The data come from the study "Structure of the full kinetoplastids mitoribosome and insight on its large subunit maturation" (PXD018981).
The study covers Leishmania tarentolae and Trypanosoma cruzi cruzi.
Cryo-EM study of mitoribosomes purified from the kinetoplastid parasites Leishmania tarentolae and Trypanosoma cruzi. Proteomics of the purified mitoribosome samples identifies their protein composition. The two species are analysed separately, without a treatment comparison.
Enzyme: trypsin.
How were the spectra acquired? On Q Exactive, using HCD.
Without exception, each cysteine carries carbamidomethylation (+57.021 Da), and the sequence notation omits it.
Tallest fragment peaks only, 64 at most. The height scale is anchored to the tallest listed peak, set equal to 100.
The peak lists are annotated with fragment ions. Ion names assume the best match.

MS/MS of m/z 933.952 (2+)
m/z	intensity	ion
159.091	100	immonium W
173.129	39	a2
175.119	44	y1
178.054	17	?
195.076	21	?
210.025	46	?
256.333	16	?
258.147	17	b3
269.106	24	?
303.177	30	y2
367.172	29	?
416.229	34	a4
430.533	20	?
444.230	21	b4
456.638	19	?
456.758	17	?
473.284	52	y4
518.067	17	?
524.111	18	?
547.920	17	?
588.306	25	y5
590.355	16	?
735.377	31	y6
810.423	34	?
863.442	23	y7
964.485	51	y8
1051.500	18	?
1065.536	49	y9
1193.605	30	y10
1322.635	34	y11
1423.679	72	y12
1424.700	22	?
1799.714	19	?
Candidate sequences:
1. SLGWTEQTTQFDAVQR, high, 99%
Modifications: none
Theoretical neutral mass: 1865.8908 Da
Share of listed intensity explained: 64%
Bond coverage: 12 of 15
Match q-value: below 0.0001
Observed mass: 1865.889 Da